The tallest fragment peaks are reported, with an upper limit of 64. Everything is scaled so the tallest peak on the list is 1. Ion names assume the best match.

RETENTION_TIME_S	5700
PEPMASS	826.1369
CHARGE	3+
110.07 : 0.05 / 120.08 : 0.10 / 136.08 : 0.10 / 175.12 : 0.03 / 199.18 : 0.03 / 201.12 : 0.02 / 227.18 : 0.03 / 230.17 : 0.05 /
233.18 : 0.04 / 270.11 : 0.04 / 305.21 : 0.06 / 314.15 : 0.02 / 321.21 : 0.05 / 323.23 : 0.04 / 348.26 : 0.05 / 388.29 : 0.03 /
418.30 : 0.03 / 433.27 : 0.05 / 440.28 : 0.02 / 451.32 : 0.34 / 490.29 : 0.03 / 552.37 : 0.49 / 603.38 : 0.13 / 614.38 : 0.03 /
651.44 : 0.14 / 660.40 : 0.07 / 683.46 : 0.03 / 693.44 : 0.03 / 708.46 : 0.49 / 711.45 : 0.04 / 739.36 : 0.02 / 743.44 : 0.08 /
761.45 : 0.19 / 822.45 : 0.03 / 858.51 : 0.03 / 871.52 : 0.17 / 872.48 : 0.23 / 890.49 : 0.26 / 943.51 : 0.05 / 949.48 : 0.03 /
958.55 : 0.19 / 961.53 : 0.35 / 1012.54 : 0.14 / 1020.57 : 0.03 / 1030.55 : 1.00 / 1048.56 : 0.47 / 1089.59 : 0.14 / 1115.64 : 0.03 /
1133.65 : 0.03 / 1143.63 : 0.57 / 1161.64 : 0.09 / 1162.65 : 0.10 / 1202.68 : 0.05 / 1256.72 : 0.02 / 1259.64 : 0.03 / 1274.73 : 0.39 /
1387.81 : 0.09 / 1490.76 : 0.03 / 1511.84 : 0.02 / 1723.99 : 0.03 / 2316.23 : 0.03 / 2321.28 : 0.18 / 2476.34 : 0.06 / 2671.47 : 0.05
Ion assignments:
y1: 451.32
y2: 552.37
y3: 651.44
y4: 708.46
y5: 871.52
y6: 958.55
y7: 1089.59
y8: 1202.68
b1: 433.27
b2: 490.29
b3: 603.38
b4: 660.40
b5: 761.45
b6: 890.49
b7: 961.53
b8: 1048.56
b9: 1161.64
b10: 1274.73
b11: 1387.81
b5-H2O: 743.44
b6-H2O: 872.48
b7-H2O: 943.51
b8-H2O: 1030.55
b9-H2O: 1143.63
b10-H2O: 1256.72
a8: 1020.57
a9: 1133.65
internal LL-CO: 199.18
internal SL: 201.12
internal LL: 227.18
imm. Y: 136.08
cleaved tag: 305.21
b9 13C: 1162.65
Peptide matches: {"(tmtpro)-QGLGTEASLLIMSYGVTK(tmtpro)": "near certain, 99%"}
Mods: a TMTpro tag on the N-terminus and a TMTpro tag on K18; Calculated monoisotopic mass: 2475.3904 Da; Explained intensity: 82%; Bond coverage: 17 of 17; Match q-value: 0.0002; Species: Rattus norvegicus; Observed mass: 2475.389 Da; Order not shown by the fragments: none

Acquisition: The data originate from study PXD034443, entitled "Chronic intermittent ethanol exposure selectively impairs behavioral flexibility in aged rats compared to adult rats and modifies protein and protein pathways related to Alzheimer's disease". The origin of the sample is Rattus norvegicus. Experimental condition: material: hippocampus; time: aged (70 weeks old at start); tmt mix: ethanol gavage and water gavage rats; fraction: 14. Enzymatic digestion was performed using trypsin. The instrument used was Q Exactive HF.